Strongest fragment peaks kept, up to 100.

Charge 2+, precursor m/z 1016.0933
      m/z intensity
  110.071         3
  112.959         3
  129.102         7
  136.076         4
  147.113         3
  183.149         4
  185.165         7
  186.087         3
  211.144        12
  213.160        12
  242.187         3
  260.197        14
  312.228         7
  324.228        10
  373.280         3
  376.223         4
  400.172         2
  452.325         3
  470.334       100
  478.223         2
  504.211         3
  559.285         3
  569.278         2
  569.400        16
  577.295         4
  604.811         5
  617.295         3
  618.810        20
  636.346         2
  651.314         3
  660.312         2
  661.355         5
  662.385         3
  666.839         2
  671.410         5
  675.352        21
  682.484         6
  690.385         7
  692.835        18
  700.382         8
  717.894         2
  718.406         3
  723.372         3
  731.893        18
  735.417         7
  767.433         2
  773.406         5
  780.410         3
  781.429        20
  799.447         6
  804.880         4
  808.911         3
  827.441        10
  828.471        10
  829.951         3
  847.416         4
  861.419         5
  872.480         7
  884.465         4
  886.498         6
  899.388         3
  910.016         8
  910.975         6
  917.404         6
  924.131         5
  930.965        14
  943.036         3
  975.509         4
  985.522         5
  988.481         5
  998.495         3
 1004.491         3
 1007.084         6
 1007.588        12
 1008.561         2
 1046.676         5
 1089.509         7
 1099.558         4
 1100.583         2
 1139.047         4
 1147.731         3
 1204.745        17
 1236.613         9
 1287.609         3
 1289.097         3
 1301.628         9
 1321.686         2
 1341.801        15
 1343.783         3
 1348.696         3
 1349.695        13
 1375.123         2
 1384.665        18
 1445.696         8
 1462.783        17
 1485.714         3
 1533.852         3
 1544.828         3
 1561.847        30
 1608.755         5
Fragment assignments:
147.113 → y1 +K
260.197 → y2 +L
373.280 → y3 +L
470.334 → y4 +P
569.400 → y5 +V
682.484 → y6 +I
1046.676 → y10
1147.731 → y11 +T
1204.745 → y12 +G
1341.801 → y13 +H
671.410 → y13++
910.016 → y17++
213.160 → b2 +IV
376.223 → b3 +Y
577.295 → b5 +SN
690.385 → b6 +L
827.441 → b7 +H
884.465 → b8 +G
1099.558 → b11 +TGG
1236.613 → b12 +H
618.810 → b12++
1349.695 → b13 +I
675.352 → b13++
1462.783 → b14 +I
731.893 → b14++
1561.847 → b15 +V
781.429 → b15++
829.951 → b16++ +P
886.498 → b17++ +L
943.036 → b18++ +L
129.102 → y1-H2O
242.187 → y2-H2O
452.325 → y4-H2O
559.285 → b5-H2O
666.839 → b13-NH3++
1544.828 → b15-NH3
185.165 → a2
662.385 → a6
799.447 → a7
1533.852 → a15
1007.084 → precursor-H2O++
1007.588 → precursor-NH3++
183.149 → internal PL-CO
211.144 → internal PL
324.228 → internal PLL
110.071 → imm. H
136.076 → imm. Y
Best candidate: IVYSNLHGTGGHIIVPLLK - 99%
PTMs: none
Molecular formula: C95H155N25O24
Theoretical neutral mass: 2030.1677 Da
Precursor error: +2.1 ppm
Explained intensity: 66%
Bond coverage: 15 of 18
Protein: Phosphoglucomutase/phosphomannomutase alpha/beta/alpha domain I (Amuc_0155, B2ULV5)
Residues: 279-297
Species: Akkermansia muciniphila
Precursor neutral mass: 2030.172 Da
Order not fixed by the main ion series: I1-V2, S4-N5
Another precursor seems to contribute: VIVIYGSPNDKPFMEPAR (2+), giving b3 312.228, y7 847.416, y8 975.509, y11 1301.628, y14 1608.755

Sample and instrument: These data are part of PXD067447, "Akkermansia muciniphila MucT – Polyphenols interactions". This one is from Akkermansia muciniphila ATCC BAA-835. Sample details: strain: MucT (ATCC BAA-835); material: cells; medium: basal medium; treatment: vehicle control; time: 21 h. Digestion protease: trypsin. Spectra were acquired by HCD fragmentation; the instrument was Orbitrap Exploris 480.